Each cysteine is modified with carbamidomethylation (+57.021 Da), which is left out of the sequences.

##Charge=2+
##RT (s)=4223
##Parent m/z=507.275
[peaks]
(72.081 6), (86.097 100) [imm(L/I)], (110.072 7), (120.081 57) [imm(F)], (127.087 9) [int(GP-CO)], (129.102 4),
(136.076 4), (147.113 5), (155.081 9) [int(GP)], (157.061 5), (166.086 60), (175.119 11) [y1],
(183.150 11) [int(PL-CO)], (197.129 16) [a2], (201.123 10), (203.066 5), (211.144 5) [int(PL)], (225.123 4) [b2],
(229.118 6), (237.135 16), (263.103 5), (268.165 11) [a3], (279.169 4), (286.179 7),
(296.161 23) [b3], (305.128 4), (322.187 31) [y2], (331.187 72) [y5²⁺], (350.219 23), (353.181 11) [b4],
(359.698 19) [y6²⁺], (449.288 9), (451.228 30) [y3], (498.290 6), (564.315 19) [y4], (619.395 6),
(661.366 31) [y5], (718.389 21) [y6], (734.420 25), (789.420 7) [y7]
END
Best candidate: [Gln->pyro-Glu]-QLAGPLEFR
Posterior probability: 99%
Modified residues: cyclisation to pyroglutamate on the N-terminus
Bond coverage: 7 of 8
Order taken from the database: Q1-L2

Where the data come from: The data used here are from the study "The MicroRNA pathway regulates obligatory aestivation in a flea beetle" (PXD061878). Organism of origin: Psylliodes chrysocephalus. Conditions of this sample: material: whole body, adult females (pool of 4). The enzyme used for digestion was trypsin. Fragment spectra were generated by HCD and measured on Q Exactive.